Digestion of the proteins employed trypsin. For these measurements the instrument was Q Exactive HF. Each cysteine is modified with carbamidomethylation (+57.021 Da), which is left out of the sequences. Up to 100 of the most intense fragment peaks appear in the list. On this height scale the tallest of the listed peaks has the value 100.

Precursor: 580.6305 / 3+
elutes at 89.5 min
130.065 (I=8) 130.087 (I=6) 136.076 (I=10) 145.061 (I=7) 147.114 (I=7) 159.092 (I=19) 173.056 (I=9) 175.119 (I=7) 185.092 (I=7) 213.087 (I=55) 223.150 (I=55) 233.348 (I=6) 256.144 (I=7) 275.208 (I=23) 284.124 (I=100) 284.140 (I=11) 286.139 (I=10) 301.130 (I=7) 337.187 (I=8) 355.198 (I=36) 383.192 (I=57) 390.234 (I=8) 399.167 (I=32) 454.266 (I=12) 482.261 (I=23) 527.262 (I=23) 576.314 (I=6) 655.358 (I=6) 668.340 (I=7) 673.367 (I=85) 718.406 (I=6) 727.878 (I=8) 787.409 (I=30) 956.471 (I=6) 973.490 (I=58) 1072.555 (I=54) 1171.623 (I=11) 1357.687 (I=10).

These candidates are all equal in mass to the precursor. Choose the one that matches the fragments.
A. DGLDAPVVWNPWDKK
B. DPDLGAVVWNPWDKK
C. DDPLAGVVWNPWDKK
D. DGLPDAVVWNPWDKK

Option D. Matched fragment ions of the b and y series: 13 for A, 11 for B, 10 for C and 15 for D.

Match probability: 99%
Explained peaks: {"y(1)-NH3": 130.087, "a(2)": 145.061, "y(1)": 147.114, "W immonium": 159.092, "b(2)": 173.056, "internal PD-CO": 185.092, "internal PD": 213.087, "internal PW-CO": 256.144, "y(2)": 275.208, "internal PDA": 284.124, "internal PW": 284.140, "b(3)": 286.139, "internal WN": 301.130, "y(5)++": 337.187, "a(4)": 355.198, "b(4)": 383.192, "y(3)": 390.234, "internal PWD": 399.167, "internal PDAVV": 482.261, "internal PWDK": 527.262, "y(4)": 576.314, "y(5)-H2O": 655.358, "internal PDAVVW": 668.340, "y(5)": 673.367, "y(12)++": 727.878, "y(6)": 787.409, "y(7)-NH3": 956.471, "y(7)": 973.490, "y(8)": 1072.555, "y(9)": 1171.623, "y(11)": 1357.687}